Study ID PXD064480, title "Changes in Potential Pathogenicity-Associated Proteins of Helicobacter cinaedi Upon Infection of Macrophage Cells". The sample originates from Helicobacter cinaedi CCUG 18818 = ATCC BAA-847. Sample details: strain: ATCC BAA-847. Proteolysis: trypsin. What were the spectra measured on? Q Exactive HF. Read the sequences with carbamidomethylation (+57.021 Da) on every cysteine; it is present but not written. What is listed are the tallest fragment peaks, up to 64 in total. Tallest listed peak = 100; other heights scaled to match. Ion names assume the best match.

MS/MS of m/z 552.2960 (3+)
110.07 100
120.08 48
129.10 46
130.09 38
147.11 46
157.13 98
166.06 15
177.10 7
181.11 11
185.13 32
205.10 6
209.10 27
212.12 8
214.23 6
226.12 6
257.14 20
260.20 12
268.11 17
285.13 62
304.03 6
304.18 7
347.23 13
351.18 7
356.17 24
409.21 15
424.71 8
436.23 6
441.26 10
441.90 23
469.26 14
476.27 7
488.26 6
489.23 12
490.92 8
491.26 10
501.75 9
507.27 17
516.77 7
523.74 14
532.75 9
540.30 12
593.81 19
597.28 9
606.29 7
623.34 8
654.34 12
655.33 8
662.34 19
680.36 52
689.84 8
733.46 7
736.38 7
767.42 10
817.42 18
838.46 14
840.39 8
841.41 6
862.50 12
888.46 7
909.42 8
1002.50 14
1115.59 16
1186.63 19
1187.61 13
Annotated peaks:
ion	m/z
y1	147.11
y2	260.20
y3	347.23
y4	476.27
y5	623.34
y6	680.36
y7	817.42
y7++	409.21
y8	888.46
y9	1002.50
y9++	501.75
y10	1115.59
y11	1186.63
y11++	593.81
y12++	662.34
y12+++	441.90
y13+++	490.92
b2	185.13
b4	469.26
b5	540.30
b7	767.42
b8	838.46
b9++	488.26
b10++	516.77
y1-H2O	129.10
y1-NH3	130.09
b13-NH3++	689.84
a2	157.13
a4	441.26
internal GF-CO	177.10
internal HA-CO	181.11
internal GF	205.10
internal HA	209.10
internal FH-CO	257.14
internal FH	285.13
internal FHA	356.17
internal HALN	436.23
imm H	110.07
imm F	120.08
y13+++ isotope	491.26
Best candidate: AIFHALNAHGFESLK
Est. probability: 0.99
Modifications: none
Intensity explained: 80%
Cleavages seen: 13 of 14
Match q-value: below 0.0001
Residues the ladder does not order: A1-I2